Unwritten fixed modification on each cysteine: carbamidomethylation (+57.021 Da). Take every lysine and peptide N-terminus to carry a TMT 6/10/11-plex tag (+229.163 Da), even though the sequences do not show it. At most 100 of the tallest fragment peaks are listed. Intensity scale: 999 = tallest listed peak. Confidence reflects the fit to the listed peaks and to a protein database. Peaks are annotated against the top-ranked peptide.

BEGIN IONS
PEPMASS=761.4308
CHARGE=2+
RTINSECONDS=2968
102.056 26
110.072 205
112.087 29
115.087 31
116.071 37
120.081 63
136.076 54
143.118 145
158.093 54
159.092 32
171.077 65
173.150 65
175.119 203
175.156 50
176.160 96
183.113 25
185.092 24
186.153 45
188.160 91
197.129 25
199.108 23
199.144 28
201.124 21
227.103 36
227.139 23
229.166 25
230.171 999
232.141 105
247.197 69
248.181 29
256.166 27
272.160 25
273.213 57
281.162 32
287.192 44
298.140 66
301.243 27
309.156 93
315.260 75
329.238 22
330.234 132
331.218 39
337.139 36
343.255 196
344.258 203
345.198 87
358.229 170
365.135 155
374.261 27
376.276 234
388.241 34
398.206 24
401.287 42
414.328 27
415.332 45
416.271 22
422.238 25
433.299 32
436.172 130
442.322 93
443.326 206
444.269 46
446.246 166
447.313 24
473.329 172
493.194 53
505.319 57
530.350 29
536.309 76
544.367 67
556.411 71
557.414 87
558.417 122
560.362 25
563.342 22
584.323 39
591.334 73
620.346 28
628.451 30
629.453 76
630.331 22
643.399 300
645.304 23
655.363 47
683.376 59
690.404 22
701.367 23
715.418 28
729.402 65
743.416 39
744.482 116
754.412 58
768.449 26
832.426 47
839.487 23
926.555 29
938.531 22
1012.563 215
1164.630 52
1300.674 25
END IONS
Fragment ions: 376.276 (y1); 536.309 (y2); 683.376 (y3); 754.412 (y4); 938.531 (y6); 1164.630 (y8); 358.229 (b1); 584.323 (b3); 655.363 (b4); 768.449 (b5); 839.487 (b6); 330.234 (a1); 102.056 (Imm-E); 120.081 (Imm-F); 230.171 (intact tag)
Peptide: QPEAIAFCK
Match confidence: 0.90
PTMs: only the fixed ones
Elemental formula: C63[13C]8H114N14[15N]2O18S
Precursor error: +2.9 ppm
Source protein: E3 ubiquitin-protein ligase listerin (Ltn1, Q6A009)
Taxon: Mus musculus
Order not fixed by the main ion series: P2-E3

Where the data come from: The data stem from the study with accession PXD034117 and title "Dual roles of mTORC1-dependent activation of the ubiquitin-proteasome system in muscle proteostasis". Sampled organism(s): Mus musculus. Recorded for this sample: material: skeletal muscle. enzyme=trypsin. The instrument in this experiment was Q Exactive HF.